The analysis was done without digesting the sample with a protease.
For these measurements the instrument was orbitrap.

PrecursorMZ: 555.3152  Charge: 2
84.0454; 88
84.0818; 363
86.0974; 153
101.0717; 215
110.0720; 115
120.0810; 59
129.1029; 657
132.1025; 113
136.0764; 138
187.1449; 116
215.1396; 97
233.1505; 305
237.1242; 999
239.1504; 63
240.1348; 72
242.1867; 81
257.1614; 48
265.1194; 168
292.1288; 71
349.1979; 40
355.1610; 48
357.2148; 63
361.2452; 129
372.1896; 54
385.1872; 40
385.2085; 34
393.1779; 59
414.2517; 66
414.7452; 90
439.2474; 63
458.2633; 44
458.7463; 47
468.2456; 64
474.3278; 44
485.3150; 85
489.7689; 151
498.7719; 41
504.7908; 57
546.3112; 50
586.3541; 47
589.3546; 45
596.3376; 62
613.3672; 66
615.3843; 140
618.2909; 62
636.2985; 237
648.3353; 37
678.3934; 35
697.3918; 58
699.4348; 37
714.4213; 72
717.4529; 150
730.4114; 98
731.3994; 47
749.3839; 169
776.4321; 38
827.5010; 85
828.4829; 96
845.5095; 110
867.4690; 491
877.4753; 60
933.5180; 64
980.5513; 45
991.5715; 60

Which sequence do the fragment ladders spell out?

From precursor m/z 555.3152 and charge 2+, the neutral mass comes to 1108.616 Da.

y series, C-terminal end first, starting from the mass of water plus a proton (19.018):
y1 132.1025: +113.0847 = L/I
y2 233.1505: +101.0480 = T
y3 361.2452: +128.0947 = K
y4 474.3278: +113.0826 = L/I
y5 589.3546: +115.0268 = D
y6 717.4529: +128.0983 = K
y7 845.5095: +128.0566 = Q
MH+ exceeds the last y ion by 264.11, corresponding to perhaps T + Y (order unknown)

b ladder from the N-terminus, baseline proton = 1.007:
b2 265.1194: +264.1121 = perhaps T + Y (order unknown)
b3 393.1779: +128.0585 = Q
b5 636.2985: +243.1206 = perhaps D + K, or G + W, or R + S (order unknown)
b6 749.3839: +113.0854 = L/I
b7 877.4753: +128.0914 = K
End of the b ladder to MH+ - H2O: 214.14 = perhaps L/I + T (order unknown)

These steps get as far as <264.1121>QKDLKTL, leaving the gaps open. Leu and Ile weigh the same, so both are written L.

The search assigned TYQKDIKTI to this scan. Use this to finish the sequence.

TY accounts for the 264.1121 gap (calc. 264.111).
Its calculated mass is 1108.613 Da, and the precursor gives 1108.616.

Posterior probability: 99%
Fragment ions:
237.1242  a2
84.0818  immonium K-NH3
233.1505  y2
636.2985  b5
101.0717  immonium Q
749.3839  b6
265.1194  b2
86.0974  immonium L/I
489.7689  b8²⁺
717.4529  y6
136.0764  immonium Y
361.2452  y3
132.1025  y1
845.5095  y7
215.1396  y2-H2O
828.4829  y7-NH3
414.7452  y7-NH3²⁺
84.0454  immonium Q-NH3
827.5010  y7-H2O
292.1288  YQ internal
414.2517  y7-H2O²⁺
439.2474  b7²⁺
357.2148  KDI internal
618.2909  b5-H2O
877.4753  b7
393.1779  b3
504.7908  y8²⁺
372.1896  QKD internal
546.3112  parent-H2O²⁺
257.1614  QK internal
589.3546  y5
474.3278  y4
458.2633  DIKT internal
699.4348  y6-H2O
Probably mixed in: KLHDERVLV (2+, m/z 554.83): b2 242.1867, y5 615.3843, y6 730.4114, y7 867.4690, y8 980.5513, b8 991.5715